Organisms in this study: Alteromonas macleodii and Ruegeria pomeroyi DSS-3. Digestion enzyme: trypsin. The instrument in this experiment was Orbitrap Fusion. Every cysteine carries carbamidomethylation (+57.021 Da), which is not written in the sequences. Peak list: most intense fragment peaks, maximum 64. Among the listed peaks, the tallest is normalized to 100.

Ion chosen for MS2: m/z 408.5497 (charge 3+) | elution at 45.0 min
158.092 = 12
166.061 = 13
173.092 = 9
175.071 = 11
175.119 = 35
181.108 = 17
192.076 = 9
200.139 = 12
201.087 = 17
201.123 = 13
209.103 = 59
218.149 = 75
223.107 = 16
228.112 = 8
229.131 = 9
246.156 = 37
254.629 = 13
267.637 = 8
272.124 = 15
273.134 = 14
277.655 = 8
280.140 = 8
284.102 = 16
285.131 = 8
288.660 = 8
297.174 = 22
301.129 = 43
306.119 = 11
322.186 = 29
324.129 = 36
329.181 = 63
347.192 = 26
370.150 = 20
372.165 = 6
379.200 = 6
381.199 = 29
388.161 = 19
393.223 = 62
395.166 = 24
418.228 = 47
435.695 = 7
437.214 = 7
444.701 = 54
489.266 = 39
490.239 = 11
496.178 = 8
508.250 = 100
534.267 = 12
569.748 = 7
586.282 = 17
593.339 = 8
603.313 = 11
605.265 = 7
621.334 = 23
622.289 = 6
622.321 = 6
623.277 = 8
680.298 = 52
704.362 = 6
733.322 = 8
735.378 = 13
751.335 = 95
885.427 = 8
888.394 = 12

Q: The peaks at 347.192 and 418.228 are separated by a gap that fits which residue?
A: The distance between the peaks is 71.036, which fits the residue mass of alanine (A), 71.037.

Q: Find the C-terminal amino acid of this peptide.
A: K = lysine.

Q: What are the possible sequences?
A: LAHADLNAAEAK
Certainty: confident

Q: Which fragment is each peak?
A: {"200.139": "y2-H2O", "201.123": "y2-NH3", "218.149": "y2", "254.629": "b5 2+", "272.124": "AAE internal", "280.140": "AHA internal", "322.186": "b3", "324.129": "HAD internal", "329.181": "y3-H2O", "347.192": "y3", "393.223": "b4", "395.166": "AHAD internal", "418.228": "y4", "437.214": "HADL internal", "489.266": "y5", "490.239": "b5-H2O", "508.250": "b5", "586.282": "y6-NH3", "593.339": "a6", "603.313": "y6", "621.334": "b6", "735.378": "b7", "885.427": "y9-NH3"}
Further peaks fit a co-eluting peptide: SSYHAGDDFAR (3+), giving b2 175.071, y1 175.119, y2 246.156, y5 623.277, y6 680.298, y7 751.335, y8 888.394